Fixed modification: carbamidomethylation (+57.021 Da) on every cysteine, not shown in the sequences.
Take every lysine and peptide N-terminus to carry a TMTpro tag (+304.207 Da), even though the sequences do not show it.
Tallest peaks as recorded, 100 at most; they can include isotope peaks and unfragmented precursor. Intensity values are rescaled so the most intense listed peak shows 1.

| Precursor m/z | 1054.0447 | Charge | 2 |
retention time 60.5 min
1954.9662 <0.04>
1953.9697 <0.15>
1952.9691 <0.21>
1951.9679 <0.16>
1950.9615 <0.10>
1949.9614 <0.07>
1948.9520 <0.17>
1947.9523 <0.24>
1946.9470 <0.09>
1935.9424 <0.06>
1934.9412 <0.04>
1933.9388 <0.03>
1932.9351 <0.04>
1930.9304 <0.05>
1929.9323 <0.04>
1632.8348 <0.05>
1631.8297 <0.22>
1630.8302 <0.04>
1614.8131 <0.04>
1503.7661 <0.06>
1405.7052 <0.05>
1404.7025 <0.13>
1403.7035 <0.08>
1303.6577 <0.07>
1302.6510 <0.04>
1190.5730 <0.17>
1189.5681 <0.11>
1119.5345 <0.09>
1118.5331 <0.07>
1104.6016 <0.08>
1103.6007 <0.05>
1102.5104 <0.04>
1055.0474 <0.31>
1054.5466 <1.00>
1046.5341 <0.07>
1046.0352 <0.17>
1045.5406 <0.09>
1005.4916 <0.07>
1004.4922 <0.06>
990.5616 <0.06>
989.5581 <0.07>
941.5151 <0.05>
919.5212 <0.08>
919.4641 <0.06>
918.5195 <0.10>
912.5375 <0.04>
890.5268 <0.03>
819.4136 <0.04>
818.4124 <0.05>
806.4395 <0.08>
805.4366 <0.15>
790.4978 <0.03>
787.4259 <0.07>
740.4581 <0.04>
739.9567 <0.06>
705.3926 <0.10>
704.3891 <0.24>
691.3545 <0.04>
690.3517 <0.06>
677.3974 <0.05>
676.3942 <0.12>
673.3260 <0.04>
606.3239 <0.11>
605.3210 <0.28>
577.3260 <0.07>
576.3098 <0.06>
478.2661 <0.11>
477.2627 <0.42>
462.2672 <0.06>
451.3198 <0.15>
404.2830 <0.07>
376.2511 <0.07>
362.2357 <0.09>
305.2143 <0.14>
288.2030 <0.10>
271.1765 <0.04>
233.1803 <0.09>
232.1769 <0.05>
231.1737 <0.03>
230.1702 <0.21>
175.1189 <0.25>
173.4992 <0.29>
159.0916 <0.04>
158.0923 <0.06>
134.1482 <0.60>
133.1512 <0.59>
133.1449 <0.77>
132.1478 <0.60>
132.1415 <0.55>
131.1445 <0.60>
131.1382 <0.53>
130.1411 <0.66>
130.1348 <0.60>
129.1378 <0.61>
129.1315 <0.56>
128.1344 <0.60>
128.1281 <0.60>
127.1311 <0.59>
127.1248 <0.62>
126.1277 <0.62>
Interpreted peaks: 175.1189 -> y1 +R, 288.2030 -> y2 +L, 462.2672 -> y4 +SS, 576.3098 -> y5 +N, 690.3517 -> y6 +N, 818.4124 -> y7 +Q, 1004.4922 -> y8 +W, 1118.5331 -> y9 +N, 1189.5681 -> y10 +A, 1302.6510 -> y11 +L, 1403.7035 -> y12 +T, 1630.8302 -> y14 +QV, 362.2357 -> b1 +G, 477.2627 -> b2 +D, 605.3210 -> b3 +Q, 704.3891 -> b4 +V, 805.4366 -> b5 +T, 918.5195 -> b6 +L, 989.5581 -> b7 +A, 1103.6007 -> b8 +N, 158.0923 -> y1-17, 271.1765 -> y2-17, 673.3260 -> y6-17, 787.4259 -> b5-18, 577.3260 -> a3, 676.3942 -> a4, 890.5268 -> a6, 1045.5406 -> precursor-17^2+, 159.0916 -> immonium W, 305.2143 -> intact tag, 126.1277 -> tag reporter, 127.1248 -> tag reporter, 127.1311 -> tag reporter, 128.1281 -> tag reporter, 128.1344 -> tag reporter, 129.1315 -> tag reporter, 129.1378 -> tag reporter, 130.1348 -> tag reporter, 130.1411 -> tag reporter, 131.1382 -> tag reporter, 131.1445 -> tag reporter, 132.1415 -> tag reporter, 132.1478 -> tag reporter, 133.1449 -> tag reporter, 133.1512 -> tag reporter, 134.1482 -> tag reporter, 478.2661 -> b2 isotope, 606.3239 -> b3 isotope, 677.3974 -> a4 isotope, 691.3545 -> y6 isotope, 705.3926 -> b4 isotope, 806.4395 -> b5 isotope, 819.4136 -> y7 isotope, 919.5212 -> b6 isotope, 990.5616 -> b7 isotope, 1005.4916 -> y8 isotope, 1046.0352 -> precursor-17^2+ isotope, 1046.5341 -> precursor-17^2+ 2nd isotope, 1404.7025 -> y12 isotope, 1405.7052 -> y12 2nd isotope
Leading candidate: GDQVTLANWQNNSSLR (prob. 99%)
Precursor mass error: -1.4 ppm
Bond coverage: 14 of 15
From protein: Translation initiation factor eIF2B subunit delta (Eif2b4, Q63186)
Protein positions: 469-484
Species: Rattus norvegicus

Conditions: The sample analysed here came from Rattus norvegicus. Recorded for this sample: material: whole brain. The proteins underwent trypsin digestion. Data were collected with HCD fragmentation on Orbitrap Fusion.